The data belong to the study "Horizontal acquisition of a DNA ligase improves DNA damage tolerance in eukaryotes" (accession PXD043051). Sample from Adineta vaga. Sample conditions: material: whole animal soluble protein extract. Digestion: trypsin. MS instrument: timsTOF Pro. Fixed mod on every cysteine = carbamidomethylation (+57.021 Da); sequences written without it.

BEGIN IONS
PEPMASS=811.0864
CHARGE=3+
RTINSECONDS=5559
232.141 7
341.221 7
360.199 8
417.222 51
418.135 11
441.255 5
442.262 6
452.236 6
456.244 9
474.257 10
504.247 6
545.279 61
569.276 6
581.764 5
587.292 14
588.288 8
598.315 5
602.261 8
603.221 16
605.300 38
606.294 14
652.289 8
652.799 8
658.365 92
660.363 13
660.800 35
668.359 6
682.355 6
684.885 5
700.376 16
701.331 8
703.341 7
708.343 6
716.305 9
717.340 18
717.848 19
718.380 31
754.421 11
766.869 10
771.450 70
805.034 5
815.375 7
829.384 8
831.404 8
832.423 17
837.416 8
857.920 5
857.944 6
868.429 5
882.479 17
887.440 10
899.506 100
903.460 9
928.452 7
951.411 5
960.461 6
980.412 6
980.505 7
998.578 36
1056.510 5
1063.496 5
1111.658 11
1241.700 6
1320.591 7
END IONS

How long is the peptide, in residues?
22 residues in total.

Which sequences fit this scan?
ITSTAMLNACQELVQLIQGQGR (confidence 99%)

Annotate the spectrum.
y2: 232.141
int LVQ: 341.221
y3: 360.199
y4: 417.222
b5-H2O: 456.244
b5: 474.257
y5: 545.279
b6-H2O: 587.292
b6: 605.300
y6: 658.365
y12^2: 684.885
b7-H2O: 700.376
b7: 718.380
y7-NH3: 754.421
y7: 771.450
b8: 832.423
y8-NH3: 882.479
y8: 899.506
b9: 903.460
y9: 998.578
b10: 1063.496
y10: 1111.658
b12: 1320.591

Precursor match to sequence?
The calculated value is m/z 811.0859, and the resulting error is +0.6 ppm.

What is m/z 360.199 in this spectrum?
That peak, m/z 360.199, is y3: the last 3 residues (QGR), charge 1+.